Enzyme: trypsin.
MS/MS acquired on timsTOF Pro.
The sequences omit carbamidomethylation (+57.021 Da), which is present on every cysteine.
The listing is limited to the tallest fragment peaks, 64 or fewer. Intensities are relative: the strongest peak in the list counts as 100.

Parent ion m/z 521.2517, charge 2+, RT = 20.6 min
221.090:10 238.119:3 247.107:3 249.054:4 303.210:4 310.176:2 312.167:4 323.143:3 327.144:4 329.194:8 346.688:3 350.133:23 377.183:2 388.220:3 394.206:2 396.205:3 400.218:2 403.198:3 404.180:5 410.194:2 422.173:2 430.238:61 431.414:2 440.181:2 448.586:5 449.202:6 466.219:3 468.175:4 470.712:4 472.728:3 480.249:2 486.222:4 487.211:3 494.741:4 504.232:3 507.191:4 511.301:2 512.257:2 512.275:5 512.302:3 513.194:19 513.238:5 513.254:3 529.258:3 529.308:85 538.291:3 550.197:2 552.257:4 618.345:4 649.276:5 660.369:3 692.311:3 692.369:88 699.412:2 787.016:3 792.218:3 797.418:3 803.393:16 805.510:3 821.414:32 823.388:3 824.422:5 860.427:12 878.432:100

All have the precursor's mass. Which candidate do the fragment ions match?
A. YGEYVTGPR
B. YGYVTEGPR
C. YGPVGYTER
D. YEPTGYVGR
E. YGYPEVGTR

A; YGEYVTGPR. Matching the b and y ions to the spectrum gives 10 for A, 4 for B, 3 for C, 1 for D and 3 for E.

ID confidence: firm
Marked peaks: 221.090 -> b2, 312.167 -> y3-NH3, 329.194 -> y3, 346.688 -> y6++, 350.133 -> b3, 430.238 -> y4, 449.202 -> int(GEYV), 511.301 -> y5-H2O, 512.275 -> y5-NH3, 513.194 -> b4, 529.308 -> y5, 692.369 -> y6, 803.393 -> y7-H2O, 821.414 -> y7, 860.427 -> y8-H2O, 878.432 -> y8